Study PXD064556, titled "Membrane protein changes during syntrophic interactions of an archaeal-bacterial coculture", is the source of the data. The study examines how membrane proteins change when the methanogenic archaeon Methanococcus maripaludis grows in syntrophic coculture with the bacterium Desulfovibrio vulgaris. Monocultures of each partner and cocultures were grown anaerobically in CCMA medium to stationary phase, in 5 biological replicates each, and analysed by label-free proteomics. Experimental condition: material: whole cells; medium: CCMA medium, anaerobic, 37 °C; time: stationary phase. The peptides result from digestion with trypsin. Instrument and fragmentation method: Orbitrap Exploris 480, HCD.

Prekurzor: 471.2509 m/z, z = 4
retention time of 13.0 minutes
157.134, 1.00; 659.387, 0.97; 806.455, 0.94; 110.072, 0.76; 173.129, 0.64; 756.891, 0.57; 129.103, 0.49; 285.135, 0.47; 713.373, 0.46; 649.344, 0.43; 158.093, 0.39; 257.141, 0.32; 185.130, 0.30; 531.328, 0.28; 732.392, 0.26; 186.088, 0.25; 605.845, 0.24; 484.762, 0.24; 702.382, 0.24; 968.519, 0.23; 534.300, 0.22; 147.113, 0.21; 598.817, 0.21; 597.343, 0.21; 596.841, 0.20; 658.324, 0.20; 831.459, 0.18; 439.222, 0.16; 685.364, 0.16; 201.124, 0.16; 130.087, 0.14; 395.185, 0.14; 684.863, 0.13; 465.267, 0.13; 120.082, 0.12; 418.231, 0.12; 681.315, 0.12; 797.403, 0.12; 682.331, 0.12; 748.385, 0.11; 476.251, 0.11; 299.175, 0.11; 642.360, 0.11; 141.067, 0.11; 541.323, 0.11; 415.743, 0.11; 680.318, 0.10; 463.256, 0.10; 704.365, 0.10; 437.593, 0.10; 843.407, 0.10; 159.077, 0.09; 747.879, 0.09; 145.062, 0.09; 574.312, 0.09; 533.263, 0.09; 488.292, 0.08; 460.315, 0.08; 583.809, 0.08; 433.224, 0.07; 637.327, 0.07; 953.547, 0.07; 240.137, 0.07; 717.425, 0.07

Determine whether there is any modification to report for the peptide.
No, none to report.

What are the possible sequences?
ALNASGATEVHVAKDAAEK, 99%

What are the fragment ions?
147.113 = y1, 418.231 = y4, 533.263 = y5, 732.392 = y7, 831.459 = y8, 968.519 = y9, 484.762 = y9^2, 534.300 = y10^2, 598.817 = y11^2, 649.344 = y12^2, 684.863 = y13^2, 713.373 = y14^2, 756.891 = y15^2, 185.130 = b2, 299.175 = b3, 129.103 = y1-H2O, 130.087 = y1-NH3, 476.251 = y9-NH3^2, 704.365 = y14-H2O^2, 747.879 = y15-H2O^2, 748.385 = y15-NH3^2, 157.134 = a2, 141.067 = internal-AS-H2O, 145.062 = internal-SG, 158.093 = internal-NA-CO, 159.077 = internal-AS, 186.088 = internal-NA, 110.072 = Imm-H, 685.364 = y13^2 iso1

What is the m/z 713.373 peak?
That's y14^2 at m/z 713.373, in other words the last 14 residues (GATEVHVAKDAAEK), charge 2+.